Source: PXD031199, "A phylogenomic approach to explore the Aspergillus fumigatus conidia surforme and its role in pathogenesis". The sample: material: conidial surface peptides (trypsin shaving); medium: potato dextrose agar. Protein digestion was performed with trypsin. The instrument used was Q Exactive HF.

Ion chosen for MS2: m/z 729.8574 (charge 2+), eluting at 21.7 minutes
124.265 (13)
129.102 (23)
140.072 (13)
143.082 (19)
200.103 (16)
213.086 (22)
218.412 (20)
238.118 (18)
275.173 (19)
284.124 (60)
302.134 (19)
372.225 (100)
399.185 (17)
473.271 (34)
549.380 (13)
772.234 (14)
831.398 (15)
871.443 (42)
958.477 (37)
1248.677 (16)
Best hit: ETAAQSPTAETPAGK
Conf.: probable
Close rivals: none
Modified residues: none
Molecular formula: C60H99N17O25
Mass error: +0.3 ppm
Explained intensity: 77%
Measured neutral mass: 1457.700 Da
Order not fixed by the main ion series: E1-A3, A4-Q5, P7-E10, A13-K15
Ion assignments:
124.265 (13) unknown
129.102 (23) y1-H2O
140.072 (13) unknown
143.082 (19) int AA
200.103 (16) int AQ
213.086 (22) b2-H2O
218.412 (20) unknown
238.118 (18) unknown
275.173 (19) y3
284.124 (60) b3-H2O
302.134 (19) b3
372.225 (100) y4
399.185 (17) int PTAE
473.271 (34) y5
549.380 (13) unknown
772.234 (14) unknown
831.398 (15) unknown
871.443 (42) y9
958.477 (37) y10
1248.677 (16) unknown